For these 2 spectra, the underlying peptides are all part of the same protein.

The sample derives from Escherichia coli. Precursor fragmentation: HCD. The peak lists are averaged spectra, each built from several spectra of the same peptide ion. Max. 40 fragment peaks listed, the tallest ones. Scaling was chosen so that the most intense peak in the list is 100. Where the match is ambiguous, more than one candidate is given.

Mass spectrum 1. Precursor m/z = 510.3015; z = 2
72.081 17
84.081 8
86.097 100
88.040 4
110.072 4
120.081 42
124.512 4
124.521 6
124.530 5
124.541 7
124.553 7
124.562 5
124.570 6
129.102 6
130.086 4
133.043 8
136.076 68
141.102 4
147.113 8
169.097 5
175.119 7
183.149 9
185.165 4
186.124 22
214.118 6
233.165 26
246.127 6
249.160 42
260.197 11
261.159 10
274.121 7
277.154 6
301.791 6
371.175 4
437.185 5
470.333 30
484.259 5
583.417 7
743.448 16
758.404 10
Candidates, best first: {"LYC[+57.0215]LPILK": "almost certain"}
Ions assigned: 86.097 [imm. L/I], 136.076 [imm. Y], 249.160 [a_2], 470.333 [y_4], 743.448 [y_6], 260.197 [y_2], 147.113 [y_1], 84.081 [imm. K-NH3], 133.043 [imm. C(cam)], 583.417 [y_5], 274.121 [int C[+57.0215]L], 129.102 [y_1-H2O], 246.127 [int C[+57.0215]L-CO], 277.154 [b_2], 437.185 [b_3], 484.259 [int C[+57.0215]LPI], 371.175 [int C[+57.0215]LP], 130.086 [y_1-NH3]

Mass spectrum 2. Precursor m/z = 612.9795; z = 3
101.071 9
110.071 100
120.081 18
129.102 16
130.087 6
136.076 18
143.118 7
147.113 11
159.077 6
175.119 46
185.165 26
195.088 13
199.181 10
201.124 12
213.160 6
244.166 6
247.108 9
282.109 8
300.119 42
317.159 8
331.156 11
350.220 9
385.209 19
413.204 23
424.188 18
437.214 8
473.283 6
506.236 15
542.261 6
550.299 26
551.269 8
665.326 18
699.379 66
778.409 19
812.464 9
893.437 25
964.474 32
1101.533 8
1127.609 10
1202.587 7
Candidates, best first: {"LVHGEVTHADIDIFDR": "almost certain"}
Ions assigned: 110.071 [imm. H], 175.119 [y_1], 964.474 [y_8], 550.299 [y_4], 185.165 [a_2], 893.437 [y_7], 778.409 [y_6], 665.326 [y_5], 120.081 [imm. F], 195.088 [int HG], 201.124 [int VT], 350.220 [b_3], 551.269 [y_9++], 437.214 [y_3], 1101.533 [y_9], 1202.587 [y_10], 542.261 [y_9-H2O++], 213.160 [b_2]

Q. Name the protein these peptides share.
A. Dihydroorotase (pyrC, P05020).

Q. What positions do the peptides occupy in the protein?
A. LVHGEVTHADIDIFDR (138-153), LYCLPILK (220-227).

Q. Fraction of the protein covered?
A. Covered residues: 24/348 (7%).